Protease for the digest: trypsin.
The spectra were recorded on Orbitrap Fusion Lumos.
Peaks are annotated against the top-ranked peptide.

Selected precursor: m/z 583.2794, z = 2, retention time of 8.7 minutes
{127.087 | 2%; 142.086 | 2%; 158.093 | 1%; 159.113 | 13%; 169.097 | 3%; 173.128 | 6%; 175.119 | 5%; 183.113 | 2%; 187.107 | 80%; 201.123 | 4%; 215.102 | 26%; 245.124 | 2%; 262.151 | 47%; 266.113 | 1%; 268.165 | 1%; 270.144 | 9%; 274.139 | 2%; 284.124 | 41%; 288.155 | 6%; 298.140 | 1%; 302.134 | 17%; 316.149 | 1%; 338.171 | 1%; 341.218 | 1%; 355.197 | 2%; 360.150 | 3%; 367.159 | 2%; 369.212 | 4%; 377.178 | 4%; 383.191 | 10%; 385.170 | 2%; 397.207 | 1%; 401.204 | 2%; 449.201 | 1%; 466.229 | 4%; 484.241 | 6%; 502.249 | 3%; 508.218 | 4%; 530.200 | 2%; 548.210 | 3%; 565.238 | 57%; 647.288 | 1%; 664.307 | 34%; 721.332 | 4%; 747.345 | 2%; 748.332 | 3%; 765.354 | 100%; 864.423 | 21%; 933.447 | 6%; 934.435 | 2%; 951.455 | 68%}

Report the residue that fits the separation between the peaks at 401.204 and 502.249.
Observed 101.045, residue mass 101.048, matched to threonine (T).

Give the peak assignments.
175.119 y1 | 262.151 y2 | 377.178 y3 | 508.218 y4 | 565.238 y5 | 664.307 y6 | 765.354 y7 | 864.423 y8 | 951.455 y9 | 215.102 b2 | 302.134 b3 | 401.204 b4 | 502.249 b5 | 158.093 y1-17 | 245.124 y2-17 | 360.150 y3-17 | 548.210 y5-17 | 747.345 y7-18 | 748.332 y7-17 | 933.447 y9-18 | 934.435 y9-17 | 284.124 b3-18 | 383.191 b4-18 | 484.241 b5-18 | 187.107 a2 | 274.139 a3 | 173.128 internal VT-28 | 183.113 internal VT-18 | 201.123 internal VT | 270.144 internal SVT-18 | 288.155 internal SVT

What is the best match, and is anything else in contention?
DVSVTVGMDSR (prob. 99%)

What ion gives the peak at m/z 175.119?
The identity of the m/z 175.119 peak is y1: the last residue (R), charge 1+.

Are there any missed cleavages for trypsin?
None present.

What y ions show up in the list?
y1, y2, y3, y4, y5, y6, y7, y8 and y9.

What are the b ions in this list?
b2, b3, b4 and b5.